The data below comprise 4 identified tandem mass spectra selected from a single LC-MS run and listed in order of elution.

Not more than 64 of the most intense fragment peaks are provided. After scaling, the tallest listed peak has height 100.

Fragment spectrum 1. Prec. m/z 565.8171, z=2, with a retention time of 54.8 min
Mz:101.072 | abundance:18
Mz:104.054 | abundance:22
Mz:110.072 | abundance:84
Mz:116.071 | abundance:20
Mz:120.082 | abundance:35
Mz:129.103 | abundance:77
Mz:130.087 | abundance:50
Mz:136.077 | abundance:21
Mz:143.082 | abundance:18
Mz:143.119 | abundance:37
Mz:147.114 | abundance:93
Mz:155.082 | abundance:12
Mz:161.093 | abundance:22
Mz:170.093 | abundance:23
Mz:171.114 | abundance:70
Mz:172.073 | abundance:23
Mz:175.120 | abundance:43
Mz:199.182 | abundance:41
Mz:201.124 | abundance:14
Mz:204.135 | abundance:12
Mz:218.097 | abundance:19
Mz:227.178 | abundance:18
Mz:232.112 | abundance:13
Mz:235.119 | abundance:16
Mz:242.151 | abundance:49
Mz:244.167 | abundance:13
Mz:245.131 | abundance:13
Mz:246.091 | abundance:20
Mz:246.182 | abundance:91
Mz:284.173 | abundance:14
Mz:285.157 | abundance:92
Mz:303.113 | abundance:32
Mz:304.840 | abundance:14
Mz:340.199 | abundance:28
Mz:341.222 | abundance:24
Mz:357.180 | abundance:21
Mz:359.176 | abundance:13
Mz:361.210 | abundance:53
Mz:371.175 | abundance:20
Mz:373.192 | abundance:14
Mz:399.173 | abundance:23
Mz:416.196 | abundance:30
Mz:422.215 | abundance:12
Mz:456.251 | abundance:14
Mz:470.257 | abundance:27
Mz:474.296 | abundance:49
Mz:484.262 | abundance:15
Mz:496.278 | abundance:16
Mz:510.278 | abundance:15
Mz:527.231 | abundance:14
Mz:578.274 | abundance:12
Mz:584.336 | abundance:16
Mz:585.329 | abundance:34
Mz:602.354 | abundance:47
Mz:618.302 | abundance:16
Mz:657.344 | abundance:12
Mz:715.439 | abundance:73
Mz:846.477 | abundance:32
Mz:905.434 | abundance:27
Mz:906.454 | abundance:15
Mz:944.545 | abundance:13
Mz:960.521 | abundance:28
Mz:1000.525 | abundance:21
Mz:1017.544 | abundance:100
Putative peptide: IGNMLQIDVK 0.99
Monoisotopic mass: 1129.6165 Da; Intensity explained: 64%
Peak assignments: immonium Q (101.072), immonium M (104.054), y1-H2O (129.103), y1-NH3 (130.087), a2 (143.119), y1 (147.114), b2 (171.114), int(GN) (172.073), int(NM-CO) (218.097), int(LQ) (242.151), int(ML) (245.131), int(NM) (246.091), y2 (246.182), b3 (285.157), int(GNM) (303.113), int(QID) (357.180), int(NML) (359.176), y3 (361.210), int(MLQ) (373.192), b4-NH3 (399.173), b4 (416.196), int(QIDV) (456.251), y4 (474.296), y5-NH3 (585.329), y5 (602.354), b6 (657.344), y6 (715.439), y7 (846.477), y8 (960.521), y9-NH3 (1000.525), y9 (1017.544)

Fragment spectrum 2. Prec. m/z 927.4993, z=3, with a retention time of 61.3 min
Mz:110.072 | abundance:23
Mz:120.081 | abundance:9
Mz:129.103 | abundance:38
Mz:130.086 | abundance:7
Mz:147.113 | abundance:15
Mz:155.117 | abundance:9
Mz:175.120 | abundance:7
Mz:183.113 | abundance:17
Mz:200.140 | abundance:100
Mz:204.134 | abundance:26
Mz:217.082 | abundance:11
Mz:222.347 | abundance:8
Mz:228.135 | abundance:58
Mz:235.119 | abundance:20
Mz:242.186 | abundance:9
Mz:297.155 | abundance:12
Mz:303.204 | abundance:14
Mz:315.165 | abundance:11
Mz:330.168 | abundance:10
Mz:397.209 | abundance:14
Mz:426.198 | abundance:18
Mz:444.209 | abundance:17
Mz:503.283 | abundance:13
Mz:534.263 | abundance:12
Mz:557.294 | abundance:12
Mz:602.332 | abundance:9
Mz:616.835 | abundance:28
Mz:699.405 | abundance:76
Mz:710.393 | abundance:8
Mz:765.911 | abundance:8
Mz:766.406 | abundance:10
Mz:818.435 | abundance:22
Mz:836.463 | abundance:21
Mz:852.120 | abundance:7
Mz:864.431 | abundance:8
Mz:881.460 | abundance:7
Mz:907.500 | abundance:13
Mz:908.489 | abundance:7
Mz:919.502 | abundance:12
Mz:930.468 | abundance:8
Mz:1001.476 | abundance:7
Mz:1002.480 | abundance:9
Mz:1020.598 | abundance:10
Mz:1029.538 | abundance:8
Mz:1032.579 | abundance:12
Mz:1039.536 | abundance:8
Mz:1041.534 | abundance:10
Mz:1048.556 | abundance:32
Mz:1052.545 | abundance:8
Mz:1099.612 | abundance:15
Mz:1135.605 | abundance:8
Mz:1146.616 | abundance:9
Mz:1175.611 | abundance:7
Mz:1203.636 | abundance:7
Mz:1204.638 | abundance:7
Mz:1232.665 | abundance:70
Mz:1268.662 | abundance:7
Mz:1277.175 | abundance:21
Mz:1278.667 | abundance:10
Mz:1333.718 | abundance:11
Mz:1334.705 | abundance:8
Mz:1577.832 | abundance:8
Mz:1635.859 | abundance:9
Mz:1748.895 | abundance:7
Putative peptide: NLSELKPHINGPFTPDLAHPVAEVGK 0.99
Monoisotopic mass: 2779.4657 Da; Intensity explained: 80%
Peak assignments: immonium H (110.072), immonium F (120.081), y1-H2O (129.103), y1-NH3 (130.086), y1 (147.113), a2 (200.140), y2 (204.134), int(SE) (217.082), b2 (228.135), int(PH) (235.119), int(LK) (242.186), b3-H2O (297.155), y3 (303.204), b3 (315.165), int(LSE) (330.168), int(PDLA) (397.209), b4-H2O (426.198), b4 (444.209), y5 (503.283), b5 (557.294), b11^2 (602.332), y12^2 (616.835), y7 (699.405), b14-H2O^2 (765.911), b14-NH3^2 (766.406), y8 (836.463), y9 (907.500), b8 (919.502), b9 (1032.579), y20-H2O^2 (1039.536), b19^2 (1041.534), y20^2 (1048.556), y11 (1135.605), b10 (1146.616), b11 (1203.636), b11+i (1204.638), y12 (1232.665), y24-NH3^2 (1268.662), y24^2 (1277.175), y13 (1333.718), y15 (1577.832), y17 (1748.895)

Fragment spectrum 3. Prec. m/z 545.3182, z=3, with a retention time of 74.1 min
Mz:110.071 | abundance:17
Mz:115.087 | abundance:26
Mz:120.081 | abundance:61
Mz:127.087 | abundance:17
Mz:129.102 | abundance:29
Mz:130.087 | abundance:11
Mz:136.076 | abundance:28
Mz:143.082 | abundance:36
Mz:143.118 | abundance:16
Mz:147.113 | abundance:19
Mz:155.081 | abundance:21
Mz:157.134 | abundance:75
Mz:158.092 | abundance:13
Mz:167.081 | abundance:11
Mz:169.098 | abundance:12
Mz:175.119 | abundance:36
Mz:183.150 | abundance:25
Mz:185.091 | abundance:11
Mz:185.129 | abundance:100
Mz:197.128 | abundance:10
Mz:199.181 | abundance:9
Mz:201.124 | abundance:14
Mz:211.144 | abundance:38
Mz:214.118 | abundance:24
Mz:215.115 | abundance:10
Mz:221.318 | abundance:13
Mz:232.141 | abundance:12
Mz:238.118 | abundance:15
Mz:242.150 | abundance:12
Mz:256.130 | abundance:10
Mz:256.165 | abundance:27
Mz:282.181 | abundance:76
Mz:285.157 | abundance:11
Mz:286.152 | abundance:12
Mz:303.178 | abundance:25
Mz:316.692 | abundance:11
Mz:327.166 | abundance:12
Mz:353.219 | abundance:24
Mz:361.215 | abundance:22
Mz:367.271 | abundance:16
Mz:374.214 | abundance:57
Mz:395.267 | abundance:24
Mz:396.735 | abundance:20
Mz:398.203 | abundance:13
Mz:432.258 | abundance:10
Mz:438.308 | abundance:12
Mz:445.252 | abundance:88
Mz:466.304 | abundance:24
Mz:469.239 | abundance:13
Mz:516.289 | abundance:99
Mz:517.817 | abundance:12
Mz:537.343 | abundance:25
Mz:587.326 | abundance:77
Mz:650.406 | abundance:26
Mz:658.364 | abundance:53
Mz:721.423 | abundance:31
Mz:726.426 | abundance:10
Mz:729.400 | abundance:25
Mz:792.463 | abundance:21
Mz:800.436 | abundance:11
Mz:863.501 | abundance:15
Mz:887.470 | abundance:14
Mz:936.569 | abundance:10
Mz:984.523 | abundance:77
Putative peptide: ALAPLAIPSAAAAAAAAGR 0.99
Monoisotopic mass: 1632.9311 Da; Intensity explained: 72%
Peak assignments: int(AA-CO) (115.087), int(AA) (143.082), a2 (157.134), y1-NH3 (158.092), int(PS-H2O) (167.081), int(AP) (169.098), y1 (175.119), int(PL-CO) (183.150), int(PS) (185.091), b2 (185.129), int(PL) (211.144), int(AAA) (214.118), y2-NH3 (215.115), y2 (232.141), int(PSA-H2O) (238.118), int(PSA) (256.130), b3 (256.165), int(LAP) (282.181), int(AAAA) (285.157), y3-NH3 (286.152), y3 (303.178), int(PSAA) (327.166), b4 (353.219), y4 (374.214), int(LAPL) (395.267), int(PSAAA) (398.203), a5 (438.308), y5 (445.252), b5 (466.304), int(PSAAAA) (469.239), y6 (516.289), b6 (537.343), y7 (587.326), y8 (658.364), y9 (729.400), y10 (800.436), y11 (887.470), y12 (984.523)

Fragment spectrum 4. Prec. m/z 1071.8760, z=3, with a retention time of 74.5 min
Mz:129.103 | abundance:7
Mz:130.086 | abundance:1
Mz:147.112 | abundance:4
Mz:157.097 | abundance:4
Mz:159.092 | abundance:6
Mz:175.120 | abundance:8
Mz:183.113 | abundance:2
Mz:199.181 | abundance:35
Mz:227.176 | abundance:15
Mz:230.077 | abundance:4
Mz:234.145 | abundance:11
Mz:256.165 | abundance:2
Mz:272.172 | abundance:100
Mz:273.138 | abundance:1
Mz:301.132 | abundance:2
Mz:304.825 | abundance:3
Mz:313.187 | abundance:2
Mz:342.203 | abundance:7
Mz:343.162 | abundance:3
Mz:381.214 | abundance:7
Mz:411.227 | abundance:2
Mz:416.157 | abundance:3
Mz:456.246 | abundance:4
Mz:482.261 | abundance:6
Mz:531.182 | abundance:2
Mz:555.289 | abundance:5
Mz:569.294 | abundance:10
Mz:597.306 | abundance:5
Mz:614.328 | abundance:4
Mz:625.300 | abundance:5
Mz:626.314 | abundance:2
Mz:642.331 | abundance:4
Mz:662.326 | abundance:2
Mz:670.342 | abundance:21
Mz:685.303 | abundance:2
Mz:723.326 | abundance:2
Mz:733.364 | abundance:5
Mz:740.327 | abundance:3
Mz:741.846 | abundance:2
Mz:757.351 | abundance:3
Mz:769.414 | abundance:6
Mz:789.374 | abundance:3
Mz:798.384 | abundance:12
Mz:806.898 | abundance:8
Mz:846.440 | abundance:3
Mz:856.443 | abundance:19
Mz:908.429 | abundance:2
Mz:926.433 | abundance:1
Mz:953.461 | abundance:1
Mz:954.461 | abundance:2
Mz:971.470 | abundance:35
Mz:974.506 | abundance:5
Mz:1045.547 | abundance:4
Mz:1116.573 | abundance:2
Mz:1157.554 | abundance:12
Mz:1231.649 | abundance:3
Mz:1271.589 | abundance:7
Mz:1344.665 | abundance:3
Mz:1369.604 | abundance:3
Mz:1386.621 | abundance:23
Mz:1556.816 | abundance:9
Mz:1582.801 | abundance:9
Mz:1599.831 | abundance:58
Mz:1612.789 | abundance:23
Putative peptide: SQFEGSALGKQLNLKLLDNWDSVTSTFSK 0.90
Monoisotopic mass: 3212.6354 Da; Intensity explained: 43%
Peak assignments: y1-H2O (129.103), y1-NH3 (130.086), y1 (147.112), immonium W (159.092), y2 (234.145), int(LLD) (342.203), int(LDN) (343.162), y3 (381.214), int(DNW) (416.157), int(LLDN) (456.246), y4 (482.261), int(DNWD) (531.182), y5 (569.294), y6 (670.342), y12-NH3^2 (685.303), y13-NH3^2 (741.846), y7 (769.414), y14-NH3^2 (798.384), y14^2 (806.898), y8 (856.443), y9-H2O (953.461), y9 (971.470), y10 (1157.554), y11 (1271.589), y12-NH3 (1369.604), y12 (1386.621), y14 (1612.789)

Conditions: The sample originates from Homo sapiens. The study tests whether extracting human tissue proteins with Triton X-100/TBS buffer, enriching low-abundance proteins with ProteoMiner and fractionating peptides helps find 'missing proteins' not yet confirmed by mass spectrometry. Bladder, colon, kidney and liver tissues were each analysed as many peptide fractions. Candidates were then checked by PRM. The sample: material: liver tissue; method: LC-MS/MS, Q Exactive HF. The technique used to fragment the peptides was HCD.